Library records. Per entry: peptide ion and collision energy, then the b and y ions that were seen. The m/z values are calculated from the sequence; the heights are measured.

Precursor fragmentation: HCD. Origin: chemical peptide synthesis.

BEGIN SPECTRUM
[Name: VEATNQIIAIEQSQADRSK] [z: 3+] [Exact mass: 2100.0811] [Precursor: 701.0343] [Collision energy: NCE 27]
#Peak m/z,RelativeIntensity,ion
229.118,539,b2
300.155,110,b3
390.246,50,y3
401.203,20,b4
505.273,20,y4
515.246,10,b5
524.755,20,y9++
576.310,40,y5
581.297,40,y10++
616.815,110,y11++
643.305,20,b6
673.357,270,y12++
704.369,20,y6
729.899,220,y13++
756.389,10,b7
791.401,60,y7
793.928,150,y14++
850.950,280,y15++
901.474,330,y16++
919.459,70,y8
936.992,999,y17++
1001.514,230,y18++
1048.502,100,y9
1161.586,60,y10
1232.623,120,y11
1345.707,80,y12
1458.791,20,y13
END SPECTRUM

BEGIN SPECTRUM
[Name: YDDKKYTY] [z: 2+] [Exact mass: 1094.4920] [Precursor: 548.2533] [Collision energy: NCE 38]
#Peak m/z,RelativeIntensity,ion
182.081,999,y1
279.098,370,b2
283.129,539,y2
351.695,60,y5++
394.124,230,b3
409.208,270,y6++
457.716,120,b7++
466.722,250,y7++
522.219,100,b4
574.287,210,y4
650.314,490,b5
702.382,180,y5
813.378,170,b6
817.409,220,y6
914.425,180,b7
932.436,250,y7
END SPECTRUM

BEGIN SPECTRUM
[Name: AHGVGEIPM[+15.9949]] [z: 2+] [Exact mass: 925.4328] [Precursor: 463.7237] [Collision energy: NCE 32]
#Peak m/z,RelativeIntensity,ion
166.053,280,y1
209.103,150,b2
263.106,999,y2
266.125,110,b3
365.193,60,b4
422.215,40,b5
551.257,300,b6
664.341,160,b7
END SPECTRUM

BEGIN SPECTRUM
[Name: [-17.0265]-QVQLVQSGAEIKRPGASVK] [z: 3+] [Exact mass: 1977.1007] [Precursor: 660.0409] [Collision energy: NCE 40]
#Peak m/z,RelativeIntensity,ion
147.113,120,y1
211.108,180,b2
246.181,30,y2
333.213,20,y3
339.166,999,b3
452.250,100,b4
478.306,20,y9++
542.827,20,y10++
558.325,130,y6
578.346,10,y11++
606.857,70,y12++
632.848,30,b12++
650.373,150,y13++
714.426,150,y7
763.936,70,y15++
820.478,20,y16++
842.521,140,y8
955.605,90,y9
1084.647,70,y10
1155.684,20,y11
1212.706,80,y12
1299.738,140,y13
END SPECTRUM

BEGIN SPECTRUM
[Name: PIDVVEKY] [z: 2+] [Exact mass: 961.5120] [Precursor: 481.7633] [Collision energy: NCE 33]
#Peak m/z,RelativeIntensity,ion
182.081,230,y1
211.144,360,b2
310.176,759,y2
326.171,999,b3
425.239,699,b4
439.219,340,y3
524.308,200,b5
538.287,200,y4
637.356,160,y5
653.350,90,b6
752.383,559,y6
865.467,250,y7
END SPECTRUM